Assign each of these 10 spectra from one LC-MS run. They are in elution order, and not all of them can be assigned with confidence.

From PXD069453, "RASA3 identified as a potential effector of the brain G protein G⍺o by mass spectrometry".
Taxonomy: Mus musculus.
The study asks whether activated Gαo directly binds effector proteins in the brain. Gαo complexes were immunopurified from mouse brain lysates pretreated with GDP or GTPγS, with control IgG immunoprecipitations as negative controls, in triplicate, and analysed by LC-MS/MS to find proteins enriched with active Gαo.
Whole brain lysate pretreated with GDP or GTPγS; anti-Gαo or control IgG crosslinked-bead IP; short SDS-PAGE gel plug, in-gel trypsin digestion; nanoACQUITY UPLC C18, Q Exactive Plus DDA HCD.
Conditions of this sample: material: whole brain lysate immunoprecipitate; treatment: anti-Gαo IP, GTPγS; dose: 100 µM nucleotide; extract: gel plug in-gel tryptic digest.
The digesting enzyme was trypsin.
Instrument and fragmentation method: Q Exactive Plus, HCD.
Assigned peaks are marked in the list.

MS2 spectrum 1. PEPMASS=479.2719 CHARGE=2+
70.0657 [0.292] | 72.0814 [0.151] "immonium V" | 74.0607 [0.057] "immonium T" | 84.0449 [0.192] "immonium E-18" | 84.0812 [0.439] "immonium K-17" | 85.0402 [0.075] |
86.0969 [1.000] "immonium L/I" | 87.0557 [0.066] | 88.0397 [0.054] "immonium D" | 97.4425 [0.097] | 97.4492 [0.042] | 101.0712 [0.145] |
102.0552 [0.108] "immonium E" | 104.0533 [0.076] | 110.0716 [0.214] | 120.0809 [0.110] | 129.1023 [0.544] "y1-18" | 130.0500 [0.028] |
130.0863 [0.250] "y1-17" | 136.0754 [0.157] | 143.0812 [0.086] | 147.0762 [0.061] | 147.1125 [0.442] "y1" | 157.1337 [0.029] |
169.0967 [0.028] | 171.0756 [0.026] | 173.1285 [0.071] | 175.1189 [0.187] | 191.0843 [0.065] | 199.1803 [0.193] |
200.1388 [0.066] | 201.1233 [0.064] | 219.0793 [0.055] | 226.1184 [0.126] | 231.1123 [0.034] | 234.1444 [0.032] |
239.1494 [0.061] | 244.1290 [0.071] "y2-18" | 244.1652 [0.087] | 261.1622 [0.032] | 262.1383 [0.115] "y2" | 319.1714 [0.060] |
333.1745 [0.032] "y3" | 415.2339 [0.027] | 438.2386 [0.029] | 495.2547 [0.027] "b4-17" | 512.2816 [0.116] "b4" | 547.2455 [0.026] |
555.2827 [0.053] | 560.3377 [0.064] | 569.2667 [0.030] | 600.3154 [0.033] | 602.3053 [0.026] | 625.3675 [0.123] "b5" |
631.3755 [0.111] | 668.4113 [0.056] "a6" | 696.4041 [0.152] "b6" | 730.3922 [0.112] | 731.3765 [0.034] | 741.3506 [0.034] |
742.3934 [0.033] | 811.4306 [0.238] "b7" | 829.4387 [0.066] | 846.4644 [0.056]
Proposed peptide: [Delta:H(2)C(2)]-VRTELADK, doubtful, 35%

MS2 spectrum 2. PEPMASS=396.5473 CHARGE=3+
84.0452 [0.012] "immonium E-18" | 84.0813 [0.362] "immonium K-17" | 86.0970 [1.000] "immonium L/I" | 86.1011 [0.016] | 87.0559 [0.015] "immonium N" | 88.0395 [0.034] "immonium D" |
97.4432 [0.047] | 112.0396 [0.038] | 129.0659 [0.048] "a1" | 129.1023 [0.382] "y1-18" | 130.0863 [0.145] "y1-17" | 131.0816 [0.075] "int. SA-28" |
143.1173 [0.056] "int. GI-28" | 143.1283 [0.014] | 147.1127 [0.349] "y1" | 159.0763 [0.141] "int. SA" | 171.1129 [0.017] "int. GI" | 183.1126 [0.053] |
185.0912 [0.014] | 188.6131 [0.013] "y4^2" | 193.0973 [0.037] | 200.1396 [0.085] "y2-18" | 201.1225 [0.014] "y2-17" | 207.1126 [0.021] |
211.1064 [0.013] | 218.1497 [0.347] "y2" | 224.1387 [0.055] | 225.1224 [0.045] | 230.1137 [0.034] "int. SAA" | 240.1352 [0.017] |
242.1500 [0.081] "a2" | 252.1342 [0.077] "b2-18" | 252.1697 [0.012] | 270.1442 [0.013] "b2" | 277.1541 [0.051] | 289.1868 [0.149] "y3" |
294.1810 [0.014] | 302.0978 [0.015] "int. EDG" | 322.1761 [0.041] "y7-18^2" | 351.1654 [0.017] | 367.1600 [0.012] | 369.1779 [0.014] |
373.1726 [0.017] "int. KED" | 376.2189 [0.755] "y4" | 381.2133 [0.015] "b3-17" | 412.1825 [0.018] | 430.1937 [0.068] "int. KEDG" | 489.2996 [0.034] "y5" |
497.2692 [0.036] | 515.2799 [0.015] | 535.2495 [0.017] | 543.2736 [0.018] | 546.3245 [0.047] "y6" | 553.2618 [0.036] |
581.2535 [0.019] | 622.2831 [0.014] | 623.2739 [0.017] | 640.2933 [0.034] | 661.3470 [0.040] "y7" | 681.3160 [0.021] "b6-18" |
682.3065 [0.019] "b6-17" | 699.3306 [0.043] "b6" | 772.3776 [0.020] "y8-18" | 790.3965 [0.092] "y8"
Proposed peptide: [Acetyl]-NLKEDGISAAK, fairly confident, 90%
Formula: C50H86N14O19 | Protein match: Guanine nucleotide-binding protein G(o) subunit alpha (Gnao1, P18872) | Organism: Mus musculus

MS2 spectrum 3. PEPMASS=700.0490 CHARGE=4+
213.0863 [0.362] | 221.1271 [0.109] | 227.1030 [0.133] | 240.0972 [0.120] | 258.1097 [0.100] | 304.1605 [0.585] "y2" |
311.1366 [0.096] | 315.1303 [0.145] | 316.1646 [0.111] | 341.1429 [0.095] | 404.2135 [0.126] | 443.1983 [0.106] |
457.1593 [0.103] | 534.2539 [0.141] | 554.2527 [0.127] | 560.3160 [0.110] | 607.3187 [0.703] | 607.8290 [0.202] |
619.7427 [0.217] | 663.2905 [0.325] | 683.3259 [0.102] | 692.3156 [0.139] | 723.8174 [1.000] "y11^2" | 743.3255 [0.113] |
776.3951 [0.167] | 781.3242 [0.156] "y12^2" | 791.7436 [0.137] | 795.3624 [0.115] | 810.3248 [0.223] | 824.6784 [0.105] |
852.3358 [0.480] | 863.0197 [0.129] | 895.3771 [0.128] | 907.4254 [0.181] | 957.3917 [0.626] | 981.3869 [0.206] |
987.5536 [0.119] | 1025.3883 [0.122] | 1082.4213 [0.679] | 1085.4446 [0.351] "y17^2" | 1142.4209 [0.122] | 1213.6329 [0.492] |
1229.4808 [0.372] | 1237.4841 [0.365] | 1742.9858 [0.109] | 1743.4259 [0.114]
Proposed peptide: IPDEN[Deamidated]GHDRAEDPQDEQERMEER picked at isotope +1, tentative, 60%

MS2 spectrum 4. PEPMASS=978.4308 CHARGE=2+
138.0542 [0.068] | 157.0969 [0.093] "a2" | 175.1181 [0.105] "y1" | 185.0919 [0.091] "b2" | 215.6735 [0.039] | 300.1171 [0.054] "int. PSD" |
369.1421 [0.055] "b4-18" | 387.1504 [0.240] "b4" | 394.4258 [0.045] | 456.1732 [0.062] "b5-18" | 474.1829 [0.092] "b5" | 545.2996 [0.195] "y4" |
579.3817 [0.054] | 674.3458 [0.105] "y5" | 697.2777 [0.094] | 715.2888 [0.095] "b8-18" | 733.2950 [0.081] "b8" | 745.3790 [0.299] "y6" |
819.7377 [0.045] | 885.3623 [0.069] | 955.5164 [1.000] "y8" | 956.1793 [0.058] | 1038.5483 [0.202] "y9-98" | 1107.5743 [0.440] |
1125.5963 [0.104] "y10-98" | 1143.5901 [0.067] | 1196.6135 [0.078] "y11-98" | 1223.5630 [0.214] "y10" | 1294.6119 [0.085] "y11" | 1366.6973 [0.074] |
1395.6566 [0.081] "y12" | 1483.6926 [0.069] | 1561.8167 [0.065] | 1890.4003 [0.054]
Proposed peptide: SPSDSSTAST[Phospho]PIAEQIER, fairly confident, 95%
Formula: C76H127N22O36P | Protein match: Drebrin (Dbn1, Q9QXS6) | Organism: Mus musculus

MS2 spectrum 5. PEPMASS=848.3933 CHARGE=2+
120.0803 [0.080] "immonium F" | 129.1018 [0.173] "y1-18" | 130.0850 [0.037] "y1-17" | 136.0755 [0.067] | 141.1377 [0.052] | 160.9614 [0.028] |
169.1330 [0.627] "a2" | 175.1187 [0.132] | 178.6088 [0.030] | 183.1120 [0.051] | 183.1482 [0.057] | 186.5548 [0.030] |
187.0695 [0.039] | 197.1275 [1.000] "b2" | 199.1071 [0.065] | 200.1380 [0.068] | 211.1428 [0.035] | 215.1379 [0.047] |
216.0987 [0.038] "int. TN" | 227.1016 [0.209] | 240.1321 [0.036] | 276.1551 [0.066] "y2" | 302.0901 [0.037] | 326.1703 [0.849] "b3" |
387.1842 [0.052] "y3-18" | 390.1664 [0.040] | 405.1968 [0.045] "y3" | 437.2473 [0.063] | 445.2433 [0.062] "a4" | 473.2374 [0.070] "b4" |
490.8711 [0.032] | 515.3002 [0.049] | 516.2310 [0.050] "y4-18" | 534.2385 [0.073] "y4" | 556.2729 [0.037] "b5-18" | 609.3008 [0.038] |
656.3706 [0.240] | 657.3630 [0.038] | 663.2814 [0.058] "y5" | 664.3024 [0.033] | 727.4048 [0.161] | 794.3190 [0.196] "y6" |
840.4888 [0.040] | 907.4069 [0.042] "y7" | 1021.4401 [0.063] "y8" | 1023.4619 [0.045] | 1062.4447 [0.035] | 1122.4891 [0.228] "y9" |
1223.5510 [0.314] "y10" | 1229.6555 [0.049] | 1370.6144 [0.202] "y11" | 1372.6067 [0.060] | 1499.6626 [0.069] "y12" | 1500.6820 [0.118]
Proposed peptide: [Delta:H(2)C(2)]-VAEFTTNLMEEEEK, fairly confident, 85%
Protein match: Myosin-9 (Myh9, Q8VDD5) | Organism: Mus musculus

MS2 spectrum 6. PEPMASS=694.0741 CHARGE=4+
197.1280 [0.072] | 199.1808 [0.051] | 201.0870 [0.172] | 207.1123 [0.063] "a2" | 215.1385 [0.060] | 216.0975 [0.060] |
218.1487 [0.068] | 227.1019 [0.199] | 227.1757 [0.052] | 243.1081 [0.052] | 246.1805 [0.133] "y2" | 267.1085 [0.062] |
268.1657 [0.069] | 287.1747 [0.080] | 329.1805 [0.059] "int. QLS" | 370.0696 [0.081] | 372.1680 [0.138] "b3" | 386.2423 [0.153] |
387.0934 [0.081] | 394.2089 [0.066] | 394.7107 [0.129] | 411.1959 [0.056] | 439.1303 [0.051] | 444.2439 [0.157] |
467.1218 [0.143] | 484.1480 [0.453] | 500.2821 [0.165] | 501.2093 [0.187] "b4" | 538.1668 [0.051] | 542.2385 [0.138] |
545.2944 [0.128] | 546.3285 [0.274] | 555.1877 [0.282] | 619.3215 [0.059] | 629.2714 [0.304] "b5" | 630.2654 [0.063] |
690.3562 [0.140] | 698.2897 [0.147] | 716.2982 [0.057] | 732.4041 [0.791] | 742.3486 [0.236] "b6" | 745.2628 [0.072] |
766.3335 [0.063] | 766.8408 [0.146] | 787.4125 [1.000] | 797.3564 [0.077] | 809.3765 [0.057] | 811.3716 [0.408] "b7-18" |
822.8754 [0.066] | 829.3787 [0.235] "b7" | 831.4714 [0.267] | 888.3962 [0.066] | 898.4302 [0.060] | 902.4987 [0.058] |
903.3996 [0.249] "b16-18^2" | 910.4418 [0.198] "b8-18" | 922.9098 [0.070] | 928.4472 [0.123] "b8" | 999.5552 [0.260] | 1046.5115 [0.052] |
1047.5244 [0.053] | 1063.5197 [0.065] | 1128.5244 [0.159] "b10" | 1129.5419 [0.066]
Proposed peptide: AYHEQLSVAEITSSC[Carbamidomethyl]FEPNSQM[Oxidation]VK picked at isotope +2, leaning, 80%; else AYHEQLSVAEITSSC[Carbamidomethyl]FEP[Oxidation]NSQMVK picked at isotope +2, doubtful, 10%
Protein match: Tubulin alpha-8 chain (Tuba8, Q9JJZ2) | Organism: Mus musculus

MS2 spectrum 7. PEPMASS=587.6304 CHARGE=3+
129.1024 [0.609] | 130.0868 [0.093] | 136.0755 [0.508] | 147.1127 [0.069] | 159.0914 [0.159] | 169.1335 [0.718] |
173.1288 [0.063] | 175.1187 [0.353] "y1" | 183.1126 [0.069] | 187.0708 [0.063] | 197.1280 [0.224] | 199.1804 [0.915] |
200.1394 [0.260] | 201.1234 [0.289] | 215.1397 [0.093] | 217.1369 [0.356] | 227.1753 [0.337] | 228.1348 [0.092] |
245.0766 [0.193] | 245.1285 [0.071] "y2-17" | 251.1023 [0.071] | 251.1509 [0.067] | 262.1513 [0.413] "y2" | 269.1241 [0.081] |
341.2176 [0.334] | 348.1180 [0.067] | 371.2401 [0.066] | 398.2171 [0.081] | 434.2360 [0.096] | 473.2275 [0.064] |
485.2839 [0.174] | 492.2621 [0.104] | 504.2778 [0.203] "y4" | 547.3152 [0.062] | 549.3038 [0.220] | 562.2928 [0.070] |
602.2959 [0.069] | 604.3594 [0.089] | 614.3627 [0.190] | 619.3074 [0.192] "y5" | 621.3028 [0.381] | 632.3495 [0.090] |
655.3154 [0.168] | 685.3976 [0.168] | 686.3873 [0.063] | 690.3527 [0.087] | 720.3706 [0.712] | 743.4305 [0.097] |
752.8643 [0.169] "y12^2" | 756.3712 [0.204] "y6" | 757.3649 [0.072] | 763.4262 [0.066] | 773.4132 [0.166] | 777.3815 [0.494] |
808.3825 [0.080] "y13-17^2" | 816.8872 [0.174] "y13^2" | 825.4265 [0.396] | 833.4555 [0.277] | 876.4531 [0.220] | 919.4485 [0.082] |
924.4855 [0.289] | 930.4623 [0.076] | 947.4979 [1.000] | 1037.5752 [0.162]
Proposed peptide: KQELEEILHDLESR with a sodium ion in place of a proton (+21.982 Da) (unlocalised), tentative, 40%

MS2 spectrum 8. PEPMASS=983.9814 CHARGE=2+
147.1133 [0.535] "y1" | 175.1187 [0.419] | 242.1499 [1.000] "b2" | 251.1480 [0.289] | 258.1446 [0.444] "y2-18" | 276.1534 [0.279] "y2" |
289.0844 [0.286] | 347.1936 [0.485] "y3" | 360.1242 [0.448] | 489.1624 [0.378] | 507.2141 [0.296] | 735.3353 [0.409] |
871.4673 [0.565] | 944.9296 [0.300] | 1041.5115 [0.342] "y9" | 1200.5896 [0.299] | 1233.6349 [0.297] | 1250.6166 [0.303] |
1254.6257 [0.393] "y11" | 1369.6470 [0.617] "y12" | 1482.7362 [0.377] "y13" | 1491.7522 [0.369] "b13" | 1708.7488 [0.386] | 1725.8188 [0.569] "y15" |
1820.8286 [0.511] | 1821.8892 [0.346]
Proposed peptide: LQNELDNVSTLLEEAEK + a sodium ion in place of a proton (+21.982 Da) (site open), fairly confident, 90%
Protein match: Myosin-10 (Myh10, Q61879) | Organism: Mus musculus

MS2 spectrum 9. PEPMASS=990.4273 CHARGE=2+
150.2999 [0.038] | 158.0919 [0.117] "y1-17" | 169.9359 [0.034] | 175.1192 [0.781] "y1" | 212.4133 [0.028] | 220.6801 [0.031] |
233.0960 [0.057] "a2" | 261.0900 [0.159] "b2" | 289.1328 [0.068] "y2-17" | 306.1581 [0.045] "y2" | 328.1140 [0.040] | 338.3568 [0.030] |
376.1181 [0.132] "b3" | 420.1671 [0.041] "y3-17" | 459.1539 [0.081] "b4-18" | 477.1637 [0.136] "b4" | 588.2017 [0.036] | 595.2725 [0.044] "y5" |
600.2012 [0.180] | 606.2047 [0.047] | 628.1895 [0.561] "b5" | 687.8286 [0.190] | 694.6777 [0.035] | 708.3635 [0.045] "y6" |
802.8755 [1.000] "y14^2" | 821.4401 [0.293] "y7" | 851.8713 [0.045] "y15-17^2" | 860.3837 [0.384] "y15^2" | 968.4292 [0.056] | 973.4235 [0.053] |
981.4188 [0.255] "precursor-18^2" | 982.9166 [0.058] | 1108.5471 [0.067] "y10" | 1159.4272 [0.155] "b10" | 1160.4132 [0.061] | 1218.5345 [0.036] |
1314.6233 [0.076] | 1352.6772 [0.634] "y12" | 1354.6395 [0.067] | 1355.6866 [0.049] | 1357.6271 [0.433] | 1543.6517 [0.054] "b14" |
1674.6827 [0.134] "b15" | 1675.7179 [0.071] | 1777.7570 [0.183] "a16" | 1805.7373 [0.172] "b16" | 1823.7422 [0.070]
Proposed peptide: MEDTEPFSAELLSAMMR with a sodium ion in place of a proton (+21.982 Da); the site is not settled, fairly confident, 90%
Protein match: Guanine nucleotide-binding protein G(o) subunit alpha (Gnao1, P18872) | Organism: Mus musculus

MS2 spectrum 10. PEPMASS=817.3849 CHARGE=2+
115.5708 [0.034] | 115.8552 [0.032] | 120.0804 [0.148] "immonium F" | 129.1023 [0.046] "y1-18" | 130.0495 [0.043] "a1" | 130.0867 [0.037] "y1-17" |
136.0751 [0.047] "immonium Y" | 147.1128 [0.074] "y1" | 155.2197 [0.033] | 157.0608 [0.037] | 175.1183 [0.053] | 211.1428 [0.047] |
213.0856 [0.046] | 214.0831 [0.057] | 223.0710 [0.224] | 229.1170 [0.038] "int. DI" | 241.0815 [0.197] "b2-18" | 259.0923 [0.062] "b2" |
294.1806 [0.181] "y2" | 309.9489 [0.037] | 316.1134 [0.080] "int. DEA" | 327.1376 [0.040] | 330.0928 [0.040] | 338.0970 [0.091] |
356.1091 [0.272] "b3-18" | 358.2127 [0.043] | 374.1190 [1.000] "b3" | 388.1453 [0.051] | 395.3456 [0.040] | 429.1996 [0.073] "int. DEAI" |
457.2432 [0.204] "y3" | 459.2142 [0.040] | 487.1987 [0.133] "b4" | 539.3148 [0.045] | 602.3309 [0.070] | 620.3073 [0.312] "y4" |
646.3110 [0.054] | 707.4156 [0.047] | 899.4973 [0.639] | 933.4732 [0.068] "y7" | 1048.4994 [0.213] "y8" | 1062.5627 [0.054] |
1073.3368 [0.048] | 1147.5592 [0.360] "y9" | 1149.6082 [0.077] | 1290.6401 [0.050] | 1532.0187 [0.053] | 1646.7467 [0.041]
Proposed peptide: [Acetyl]-DTDIVDEAIYYFK, fairly confident, 85%
Formula: C76H108N14O26 | Protein match: Actin-related protein 2/3 complex subunit 3 (Arpc3, Q9JM76) | Organism: Mus musculus